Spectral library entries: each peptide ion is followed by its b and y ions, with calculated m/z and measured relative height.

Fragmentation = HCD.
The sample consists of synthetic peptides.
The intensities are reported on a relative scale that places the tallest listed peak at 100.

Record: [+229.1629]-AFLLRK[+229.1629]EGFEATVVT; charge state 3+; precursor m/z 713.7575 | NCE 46
  120.066 / 34 "y1"
  219.134 / 23 "y2"
  301.207 / 54 "b1"
  415.776 / 7 "b5²⁺"
  448.276 / 64 "b2"
  561.360 / 63 "b3"
  658.926 / 17 "b7²⁺"
  674.444 / 30 "b4"
  687.437 / 17 "b8²⁺"
  760.971 / 22 "b9²⁺"
  825.493 / 100 "b10²⁺"
  830.545 / 14 "b5"
  846.498 / 12 "y13²⁺"
  861.011 / 19 "b11²⁺"
  911.535 / 4 "b12²⁺"
  1465.821 / 9 "y11"

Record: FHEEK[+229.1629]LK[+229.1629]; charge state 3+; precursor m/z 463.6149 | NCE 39
  285.135 / 33 "b2"
  376.276 / 11 "y1"
  414.177 / 5 "b3"
  423.812 / 13 "y3²⁺"
  450.742 / 1 "b5²⁺"
  488.334 / 35 "y4²⁺"
  489.360 / 8 "y2"
  552.855 / 100 "y5²⁺"
  621.385 / 5 "y6²⁺"

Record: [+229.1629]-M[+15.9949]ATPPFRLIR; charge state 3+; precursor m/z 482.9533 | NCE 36
  175.119 / 83 "y1"
  279.198 / 2 "y4²⁺"
  288.203 / 5 "y2"
  377.206 / 11 "b1"
  401.287 / 15 "y3"
  448.243 / 15 "b2"
  449.785 / 100 "y7²⁺"
  500.309 / 20 "y8²⁺"
  523.786 / 7 "b7²⁺"
  535.827 / 93 "y9²⁺"
  549.290 / 22 "b3"
  580.328 / 3 "b8²⁺"
  636.870 / 3 "b9²⁺"
  801.509 / 9 "y6"
  898.562 / 14 "y7"
  999.610 / 2 "y8"

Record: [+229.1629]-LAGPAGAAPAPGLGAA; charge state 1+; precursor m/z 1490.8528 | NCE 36
  161.092 / 1 "y2"
  218.114 / 2 "y3"
  331.198 / 4 "y4"
  343.254 / 56 "b1"
  388.219 / 2 "y5"
  414.291 / 56 "b2"
  471.313 / 57 "b3"
  485.272 / 77 "y6"
  556.309 / 4 "y7"
  568.366 / 7 "b4"
  639.403 / 31 "b5"
  653.362 / 8 "y8"
  696.424 / 71 "b6"
  724.399 / 3 "y9"
  767.461 / 100 "b7"
  838.498 / 67 "b8"
  935.551 / 6 "b9"
  1006.588 / 11 "b10"
  1160.662 / 2 "b12"
  1273.747 / 1 "b13"

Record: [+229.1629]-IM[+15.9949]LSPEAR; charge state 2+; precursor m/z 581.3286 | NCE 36
  175.119 / 33 "y1"
  246.156 / 100 "y2"
  343.254 / 25 "b1"
  472.251 / 8 "y4"
  490.290 / 6 "b2"
  559.283 / 8 "y5"
  603.374 / 5 "b3"
  672.367 / 8 "y6"
  690.406 / 15 "b4"
  819.403 / 6 "y7"
  916.501 / 18 "b6"
  987.538 / 3 "b7"

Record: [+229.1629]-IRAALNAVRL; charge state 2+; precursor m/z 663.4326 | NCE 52
  132.102 / 7 "y1"
  288.203 / 15 "y2"
  343.254 / 57 "b1"
  377.760 / 17 "b5²⁺"
  387.271 / 5 "y3"
  434.782 / 100 "b6²⁺"
  458.309 / 7 "y4"
  470.301 / 15 "b7²⁺"
  499.355 / 17 "b2"
  519.835 / 5 "b8²⁺"
  570.393 / 7 "b3"
  572.352 / 13 "y5"
  641.430 / 15 "b4"
  754.514 / 18 "b5"
  756.473 / 10 "y7"
  827.510 / 8 "y8"
  868.557 / 50 "b6"
  939.594 / 10 "b7"

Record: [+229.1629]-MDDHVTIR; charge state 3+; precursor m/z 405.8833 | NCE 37
  175.119 / 69 "y1"
  288.203 / 8 "y2"
  313.193 / 7 "y5²⁺"
  361.211 / 9 "b1"
  364.665 / 10 "b4²⁺"
  389.251 / 49 "y3"
  414.200 / 2 "b5²⁺"
  428.220 / 1 "y7²⁺"
  476.238 / 30 "b2"
  488.319 / 42 "y4"
  591.265 / 100 "b3"
  625.378 / 4 "y5"
  728.323 / 8 "b4"
  855.432 / 2 "y7"